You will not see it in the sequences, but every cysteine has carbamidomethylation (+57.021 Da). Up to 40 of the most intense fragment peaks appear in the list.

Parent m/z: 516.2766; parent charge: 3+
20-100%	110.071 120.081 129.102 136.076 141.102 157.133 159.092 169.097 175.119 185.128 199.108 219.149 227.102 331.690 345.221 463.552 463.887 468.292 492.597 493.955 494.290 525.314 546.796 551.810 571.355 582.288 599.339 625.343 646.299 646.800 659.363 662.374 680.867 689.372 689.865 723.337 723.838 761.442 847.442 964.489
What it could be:
* APQ[Deamidated]FAGGGVVHGPVPR: 0.85
* APQFAGGGVVHGPVPR picked at isotope +1: 0.10
The 1 Da shift has two readings: isotope or deamidation.
Chemical formula: C70H107N21O19
Calculated mass: 1545.8052 Da
Intensity explained: 42%
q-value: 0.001
Precursor neutral mass: 1545.808 Da
Order not fixed by the main ion series: A5-V9, P13-P15
Explained peaks (first sequence): 175.12: y1; 468.29: y4; 525.31: y5; 662.37: y6; 331.69: y6 2+; 761.44: y7; 551.81: y12 2+; 625.34: y13 2+; 689.87: y14 2+; 492.60: y15 3+; 169.10: b2; 141.10: a2; 110.07: Imm-H; 120.08: Imm-F

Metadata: The protein sample was treated with trypsin for digestion. Acquired on Orbitrap Exploris 480 with HCD.